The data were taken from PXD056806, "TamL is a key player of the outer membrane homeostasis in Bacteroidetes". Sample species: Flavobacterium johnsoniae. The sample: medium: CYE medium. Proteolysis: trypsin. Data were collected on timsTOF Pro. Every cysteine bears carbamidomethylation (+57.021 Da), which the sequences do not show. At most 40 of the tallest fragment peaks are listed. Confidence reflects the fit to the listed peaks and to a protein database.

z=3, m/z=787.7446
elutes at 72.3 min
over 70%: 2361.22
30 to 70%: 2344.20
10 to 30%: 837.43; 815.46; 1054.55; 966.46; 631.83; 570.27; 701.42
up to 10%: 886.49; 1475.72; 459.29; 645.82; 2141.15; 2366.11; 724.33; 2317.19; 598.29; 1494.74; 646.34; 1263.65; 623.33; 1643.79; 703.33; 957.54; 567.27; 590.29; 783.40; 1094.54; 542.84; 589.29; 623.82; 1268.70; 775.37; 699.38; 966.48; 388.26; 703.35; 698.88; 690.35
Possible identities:
1. RYSYPGIEQT(-h2o)LNAANLEAAVAK (85%)
2. something unlisted (15%)
Mods: dehydration on T10
Molecular formula: C105H165N29O33
Precursor error: -0.2 ppm
Matched intensity: 64%
Neutral mass: 2360.212 Da
Marked peaks: precursor 2361.22, b7 837.43, y8 815.46, y11-NH3 1054.55, b8 966.46, b4 570.27, y7 701.42, y9 886.49, b13 1475.72, y5 459.29, b11++ 645.82, b6 724.33, b15-NH3 1643.79, y10 957.54, b9 1094.54, b10++ 589.29, y4 388.26